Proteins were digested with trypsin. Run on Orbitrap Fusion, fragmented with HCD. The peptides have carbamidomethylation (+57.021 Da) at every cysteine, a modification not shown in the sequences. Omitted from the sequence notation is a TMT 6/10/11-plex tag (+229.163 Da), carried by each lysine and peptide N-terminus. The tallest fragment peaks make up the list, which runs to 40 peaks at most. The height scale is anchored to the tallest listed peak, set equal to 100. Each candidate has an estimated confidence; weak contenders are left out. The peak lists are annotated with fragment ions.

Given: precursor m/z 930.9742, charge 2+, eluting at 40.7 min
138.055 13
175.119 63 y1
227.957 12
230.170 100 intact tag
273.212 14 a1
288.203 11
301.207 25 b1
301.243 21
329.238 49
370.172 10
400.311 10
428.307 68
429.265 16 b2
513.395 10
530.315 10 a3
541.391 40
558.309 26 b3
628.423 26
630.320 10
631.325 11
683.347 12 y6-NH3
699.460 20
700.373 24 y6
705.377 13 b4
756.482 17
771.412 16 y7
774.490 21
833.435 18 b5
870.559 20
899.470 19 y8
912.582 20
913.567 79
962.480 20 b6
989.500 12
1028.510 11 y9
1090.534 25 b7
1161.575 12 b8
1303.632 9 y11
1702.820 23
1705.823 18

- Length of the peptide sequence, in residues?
  14 residues.

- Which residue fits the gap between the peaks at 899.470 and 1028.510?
  The two peaks differ by 129.040; this matches glutamate (E), residue mass 129.043.

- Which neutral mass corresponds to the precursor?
  1859.934 Da; that is (m/z − 1.00728) times 2.

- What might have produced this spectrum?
  AQEFQEQAPATQQR
Conf.: secure, 99%

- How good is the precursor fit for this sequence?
  The mass error is +0.5 ppm, as the calculated m/z is 930.9737.

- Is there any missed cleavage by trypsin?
  Missed sites: 0.

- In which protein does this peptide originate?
  Protein xmas (xmas, Q9U3V9), residues 643 to 656.